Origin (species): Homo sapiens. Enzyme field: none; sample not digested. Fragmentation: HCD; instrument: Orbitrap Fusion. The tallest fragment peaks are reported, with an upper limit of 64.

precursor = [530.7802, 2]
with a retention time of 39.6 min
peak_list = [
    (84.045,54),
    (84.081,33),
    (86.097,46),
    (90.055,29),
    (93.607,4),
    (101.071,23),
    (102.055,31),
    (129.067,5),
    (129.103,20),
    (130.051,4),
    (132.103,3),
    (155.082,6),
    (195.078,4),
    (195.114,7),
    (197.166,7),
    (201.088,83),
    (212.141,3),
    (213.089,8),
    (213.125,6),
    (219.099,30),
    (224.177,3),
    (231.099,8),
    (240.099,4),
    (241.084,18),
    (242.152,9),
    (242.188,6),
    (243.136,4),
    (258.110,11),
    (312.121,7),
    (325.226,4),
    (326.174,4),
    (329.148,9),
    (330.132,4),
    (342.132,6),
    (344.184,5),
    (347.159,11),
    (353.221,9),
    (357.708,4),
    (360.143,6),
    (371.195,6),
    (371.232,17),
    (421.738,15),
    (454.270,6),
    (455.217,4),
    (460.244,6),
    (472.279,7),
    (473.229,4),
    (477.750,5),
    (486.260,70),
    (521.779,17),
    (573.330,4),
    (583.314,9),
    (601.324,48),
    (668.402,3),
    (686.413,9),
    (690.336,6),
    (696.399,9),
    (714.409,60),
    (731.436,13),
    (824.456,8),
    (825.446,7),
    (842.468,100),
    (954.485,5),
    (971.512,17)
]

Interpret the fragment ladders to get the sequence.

Precursor (2+) at m/z 530.7802: neutral mass 1059.546 Da.

y series (read from the C-terminus; start 19.018, water plus a proton):
y1 90.055: +71.037 = A
y2 219.099: +129.044 = E
y3 347.159: +128.060 = Q
y4 460.244: +113.085 = L/I
y6 690.336: +230.092 = perhaps E + T, or M + V (order unknown)
The gap from the last y ion to the whole peptide (MH+) is 370.22, which corresponds to an unresolved gap

The b series is read from the N-terminus and starts from a proton (1.007):
b2 242.188: +241.181 = perhaps K + L/I (order unknown)
b3 371.232: +129.044 = E
b4 472.279: +101.047 = T
b5 601.324: +129.045 = E
b6 714.409: +113.085 = L/I
b7 842.468: +128.059 = Q
b8 971.512: +129.044 = E
Mass difference, last b ion to MH+ minus H2O: 71.03 = A

These steps get as far as [241.181]ETELQEA, leaving the gaps open. Mass does not tell L from I, so L stands for either.

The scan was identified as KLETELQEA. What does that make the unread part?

- KL: calculated 241.179, observed 241.181
Its calculated mass is 1059.545 Da, and the precursor gives 1059.546.

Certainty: 0.99
Explained peaks: [(84.045, "Imm-E-H2O"), (84.081, "Imm-K-NH3"), (86.097, "Imm-L/I"), (90.055, "y1"), (101.071, "Imm-Q"), (102.055, "Imm-E"), (201.088, "y2-H2O"), (213.089, "ET-H2O internal"), (219.099, "y2"), (224.177, "b2-H2O"), (231.099, "ET internal"), (240.099, "QE-H2O internal"), (242.152, "LQ internal"), (242.188, "b2"), (243.136, "LE internal"), (258.110, "QE internal"), (326.174, "LET-H2O internal"), (329.148, "y3-H2O"), (330.132, "y3-NH3"), (342.132, "ETE-H2O internal"), (344.184, "LET internal"), (347.159, "y3"), (353.221, "b3-H2O"), (357.708, "b6++"), (360.143, "ETE internal"), (371.195, "ELQ internal"), (371.232, "b3"), (421.738, "b7++"), (454.270, "b4-H2O"), (460.244, "y4"), (472.279, "b4"), (473.229, "LETE internal"), (477.750, "b8-NH3++"), (486.260, "b8++"), (521.779, "p-H2O++"), (573.330, "a5"), (583.314, "b5-H2O"), (601.324, "b5"), (686.413, "a6"), (690.336, "y6"), (696.399, "b6-H2O"), (714.409, "b6"), (824.456, "b7-H2O"), (825.446, "b7-NH3"), (842.468, "b7"), (954.485, "b8-NH3"), (971.512, "b8")]